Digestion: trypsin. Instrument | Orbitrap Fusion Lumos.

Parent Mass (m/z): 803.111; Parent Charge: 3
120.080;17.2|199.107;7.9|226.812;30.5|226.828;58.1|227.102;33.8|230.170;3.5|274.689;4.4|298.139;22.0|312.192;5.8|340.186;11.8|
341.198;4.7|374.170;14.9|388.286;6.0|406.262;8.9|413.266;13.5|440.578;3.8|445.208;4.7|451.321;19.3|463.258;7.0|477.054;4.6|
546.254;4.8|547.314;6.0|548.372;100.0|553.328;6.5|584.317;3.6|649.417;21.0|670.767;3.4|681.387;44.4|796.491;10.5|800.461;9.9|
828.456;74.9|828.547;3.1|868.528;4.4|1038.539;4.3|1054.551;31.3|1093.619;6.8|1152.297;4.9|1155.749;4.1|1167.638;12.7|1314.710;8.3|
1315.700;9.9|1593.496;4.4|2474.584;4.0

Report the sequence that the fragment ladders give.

Precursor m/z 803.111, charge 3+, neutral mass 2406.311 Da.

Reading from the C-terminal end, the y series starts at water plus a proton (19.018):
y1 451.321: +432.303 = K(+304.21)
y2 548.372: +97.051 = P
y3 649.417: +101.045 = T
y4 796.491: +147.074 = F
y(n) 1093.619: +297.128 = an unresolved gap
The whole peptide (MH+) lies 1313.70 above the last y ion, matching an unresolved gap

b series, N-terminal residue first, counted from a proton (1.007):
b1 406.262: +405.255 = T with the terminal +304.21
b2 553.328: +147.066 = F
b3 681.387: +128.059 = Q
b4 828.456: +147.069 = F
b6 1054.551: +226.095 = a gap that fits E + P (order open)
b7 1167.638: +113.087 = L/I
b8 1314.710: +147.072 = F

These steps get as far as (tmtpro)-TFQF(226.095 Da)LF(297.128 Da)FTPK(tmtpro), leaving the gaps open. L = Leu or Ile.

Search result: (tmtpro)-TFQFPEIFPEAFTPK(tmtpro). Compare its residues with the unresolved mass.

The gap of 226.095 is PE, calculated 226.095.
The gap of 297.128 is PEA, calculated 297.132.
Total: 2406.312 Da calculated, 2406.311 Da from the precursor.

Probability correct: 0.99
Peak assignments: 548.372 -> y2 | 828.456 -> b4 | 681.387 -> b3 | 227.102 -> int. PE | 1054.551 -> b6 | 298.139 -> int. PEA | 649.417 -> y3 | 451.321 -> y1 | 120.080 -> immonium F | 374.170 -> int. FPE | 1167.638 -> b7 | 340.186 -> int. PEI | 796.491 -> y4 | 800.461 -> a4 | 406.262 -> b1 | 1314.710 -> b8 | 199.107 -> int. TP | 1093.619 -> y7 | 553.328 -> b2 | 547.314 -> y7^2+ | 546.254 -> int. PEAFT | 445.208 -> int. FPEA | 274.689 -> y2^2+